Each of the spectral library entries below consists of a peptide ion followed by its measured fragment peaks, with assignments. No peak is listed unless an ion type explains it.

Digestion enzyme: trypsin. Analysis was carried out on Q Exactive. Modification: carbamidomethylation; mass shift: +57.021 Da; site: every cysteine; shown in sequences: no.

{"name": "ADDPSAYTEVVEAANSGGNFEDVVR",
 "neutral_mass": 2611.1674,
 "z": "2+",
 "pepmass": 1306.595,
 "data": [[238.118,23,"internal PSA-18"],[256.129,18,"internal PSA"],[373.255,51,"y3"],[419.192,12,"internal PSAY"],[488.283,22,"y4"],[539.210,43,"b6-18"],[557.220,18,"b6"],[720.284,42,"b7"],[992.479,47,"y9"],[1049.441,21,"b10"],[1079.512,38,"y10"],[1193.554,48,"y11"],[1264.589,63,"y12"],[1335.622,67,"y13"],[1464.667,92,"y14"],[1563.739,100,"y15"],[1662.802,49,"y16"],[1791.847,25,"y17"],[1892.898,49,"y18"],[2055.954,16,"y19"]]}
Assignment confidence: 99%

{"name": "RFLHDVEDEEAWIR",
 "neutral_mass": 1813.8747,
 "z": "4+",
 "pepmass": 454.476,
 "data": [[158.093,11,"y1-17"],[159.092,75,"Imm-W"],[175.119,89,"y1"],[187.108,13,"internal DV-28"],[215.103,10,"internal DV"],[227.067,6,"internal ED-18"],[230.129,7,"internal AW-28"],[241.082,11,"internal EE-18"],[245.077,17,"internal ED"],[258.124,18,"internal AW"],[259.093,6,"internal EE"],[271.176,15,"y2-17"],[288.203,73,"y2"],[335.177,28,"b5^2"],[344.145,5,"internal DVE"],[374.119,6,"internal EDE"],[384.711,8,"b6^2"],[389.266,8,"a3"],[417.261,19,"b3"],[449.232,6,"b7^2"],[457.256,6,"y3-17"],[474.282,100,"y3"],[506.746,21,"b8^2"],[545.320,56,"y4"],[554.320,21,"b4"],[669.347,37,"b5"],[674.362,7,"y5"],[768.417,13,"b6"],[897.458,8,"b7"],[1012.483,10,"b8"]]}
Assignment confidence: 99%

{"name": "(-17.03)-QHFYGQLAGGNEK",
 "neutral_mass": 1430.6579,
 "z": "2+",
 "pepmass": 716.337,
 "data": [[101.072,1,"Imm-Q"],[102.055,2,"Imm-E"],[110.072,3,"Imm-H"],[120.081,3,"Imm-F"],[129.103,10,"y1-18"],[130.087,2,"y1-17"],[136.076,17,"Imm-Y"],[147.113,7,"y1"],[186.088,3,"internal GQ"],[221.104,26,"a2"],[249.098,100,"b2"],[258.144,2,"y2-18"],[368.172,3,"a3"],[373.171,2,"y3-17"],[390.198,2,"y3"],[396.167,39,"b3"],[447.220,5,"y4"],[504.242,13,"y5"],[531.235,7,"a4"],[559.230,2,"b4"],[575.279,15,"y6"],[616.251,6,"b5"],[651.810,1,"y12-18^2"],[688.363,10,"y7"],[744.310,7,"b6"],[857.393,3,"b7"],[873.443,19,"y9"],[1019.478,3,"y10-17"],[1036.509,13,"y10"],[1183.573,6,"y11"]]}
Assignment confidence: 99%